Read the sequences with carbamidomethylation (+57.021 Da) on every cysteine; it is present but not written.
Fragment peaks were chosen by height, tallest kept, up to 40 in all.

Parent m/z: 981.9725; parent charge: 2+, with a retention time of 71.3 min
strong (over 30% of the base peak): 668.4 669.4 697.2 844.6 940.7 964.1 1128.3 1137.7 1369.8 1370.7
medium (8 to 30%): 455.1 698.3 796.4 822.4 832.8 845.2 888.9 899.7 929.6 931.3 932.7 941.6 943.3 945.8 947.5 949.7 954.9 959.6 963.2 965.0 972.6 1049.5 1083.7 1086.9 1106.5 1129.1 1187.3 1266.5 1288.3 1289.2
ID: SVLGGLDNTYFVGNAPMAH 0.80
Observed mass: 1961.930 Da
Marked peaks:
y4 455.1
y7 697.2
y8 796.4
y9 943.3
y10 1106.5
y17²⁺ 888.9
b12 1266.5
y7 iso1 698.3

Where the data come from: Proteins were cut into peptides with trypsin. Fragment ions were generated by CID. The fragment scans are low resolution (about ±0.5 m/z).